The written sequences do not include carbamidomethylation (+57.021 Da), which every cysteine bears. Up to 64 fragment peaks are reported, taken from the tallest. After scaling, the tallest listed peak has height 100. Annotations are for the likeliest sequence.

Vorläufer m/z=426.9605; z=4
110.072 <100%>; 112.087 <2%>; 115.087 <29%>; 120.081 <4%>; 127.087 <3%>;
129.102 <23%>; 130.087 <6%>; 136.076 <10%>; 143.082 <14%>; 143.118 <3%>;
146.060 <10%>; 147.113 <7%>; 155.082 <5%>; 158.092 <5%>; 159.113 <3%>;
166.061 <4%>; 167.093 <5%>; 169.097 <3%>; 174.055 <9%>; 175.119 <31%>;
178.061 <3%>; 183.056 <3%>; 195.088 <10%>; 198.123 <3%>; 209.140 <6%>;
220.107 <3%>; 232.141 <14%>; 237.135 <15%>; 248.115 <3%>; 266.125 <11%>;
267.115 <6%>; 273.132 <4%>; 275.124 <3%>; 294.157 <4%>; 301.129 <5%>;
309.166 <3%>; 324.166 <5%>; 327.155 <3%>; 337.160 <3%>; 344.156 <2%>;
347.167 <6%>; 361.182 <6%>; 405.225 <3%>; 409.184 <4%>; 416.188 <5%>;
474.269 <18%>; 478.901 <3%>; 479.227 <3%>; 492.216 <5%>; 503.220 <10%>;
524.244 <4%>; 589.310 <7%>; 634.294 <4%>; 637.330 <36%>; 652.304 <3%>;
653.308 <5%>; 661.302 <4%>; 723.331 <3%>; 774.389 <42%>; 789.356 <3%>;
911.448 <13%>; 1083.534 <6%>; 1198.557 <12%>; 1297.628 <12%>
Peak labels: {"y1+ +R": 175.119, "y3+ +AD": 361.182, "y4+ +L": 474.269, "y5+ +Y": 637.330, "y6+ +H": 774.389, "y7+ +H": 911.448, "y9+ +TA": 1083.534, "y10+ +D": 1198.557, "y11+ +V": 1297.628, "y12+++ +H": 478.901, "b2+ +AA": 143.082, "y1-NH3+": 158.092, "y3-NH3+": 344.156, "a2+": 115.087, "internal-GH-CO": 167.093, "internal-GH": 195.088, "internal-HV-CO": 209.140, "internal-HV": 237.135, "internal-AGH": 266.125, "internal-HY-CO": 273.132, "internal-HH": 275.124, "internal-GHV": 294.157, "internal-HY": 301.129, "internal-AAGH": 337.160, "internal-GHVD": 409.184, "immonium H": 110.072, "immonium R-NH3": 112.087, "immonium Y": 136.076}
ID: AAAGHVDTAHHYLADR, 99%
Modified residues: none
Elemental formula: C73H109N25O23
Calculated mass: 1703.8128 Da
Precursor error: +0.0 ppm
Intensity explained: 69%
Cleavages seen: 11 of 15
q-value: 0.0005

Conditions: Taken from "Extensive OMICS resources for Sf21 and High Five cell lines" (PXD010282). The study's record names Spodoptera frugiperda and Trichoplusia ni. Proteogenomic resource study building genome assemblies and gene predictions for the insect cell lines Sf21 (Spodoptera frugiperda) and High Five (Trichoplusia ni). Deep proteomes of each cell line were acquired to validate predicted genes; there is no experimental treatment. Sample conditions: strain: Sf21; material: cells; extract: tryptic peptides, high pH reversed-phase prefractionated; method: MaxQuant Andromeda peak list, HCD FTMS. The protease here was trypsin. Charge deconvolution was applied to those fragments whose charge was readable.